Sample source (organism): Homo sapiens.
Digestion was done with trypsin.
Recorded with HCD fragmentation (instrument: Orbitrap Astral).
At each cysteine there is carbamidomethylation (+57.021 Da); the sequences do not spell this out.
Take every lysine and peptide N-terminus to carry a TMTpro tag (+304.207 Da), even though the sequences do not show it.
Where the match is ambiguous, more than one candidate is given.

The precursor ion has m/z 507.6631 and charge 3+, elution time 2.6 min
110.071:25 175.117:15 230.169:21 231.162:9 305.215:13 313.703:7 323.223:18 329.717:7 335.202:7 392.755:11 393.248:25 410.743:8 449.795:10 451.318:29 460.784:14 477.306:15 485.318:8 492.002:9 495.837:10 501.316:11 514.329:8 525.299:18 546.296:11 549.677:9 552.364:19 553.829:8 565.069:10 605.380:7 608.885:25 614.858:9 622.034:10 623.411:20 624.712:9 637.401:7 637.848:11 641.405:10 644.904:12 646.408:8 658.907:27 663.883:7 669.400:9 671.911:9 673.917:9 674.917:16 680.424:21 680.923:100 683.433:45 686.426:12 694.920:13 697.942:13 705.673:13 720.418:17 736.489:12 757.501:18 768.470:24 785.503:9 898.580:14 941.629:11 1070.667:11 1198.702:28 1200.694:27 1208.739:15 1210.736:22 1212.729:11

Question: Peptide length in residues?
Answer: Its length is 9 residues.

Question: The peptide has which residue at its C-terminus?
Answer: K, lysine.

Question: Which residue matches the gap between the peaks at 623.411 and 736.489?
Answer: The difference is 113.078, which corresponds to leucine or isoleucine (L/I), residue mass 113.084.

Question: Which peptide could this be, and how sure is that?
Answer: RGPAVLATK
How sure: 0.99

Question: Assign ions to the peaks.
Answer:
y1 451.32
y2 552.36
y3 623.41
y4 736.49
b1++ 231.16
b4 686.43
b5 785.50
b5++ 393.25
b6 898.58
b6++ 449.80
b7++ 485.32
b8 1070.67
b2-NH3 501.32
b4-NH3 669.40
b4-NH3++ 335.20
b5-NH3 768.47
a5 757.50
tag ion 305.22

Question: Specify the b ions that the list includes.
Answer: b1, b4, b5, b6, b7 and b8.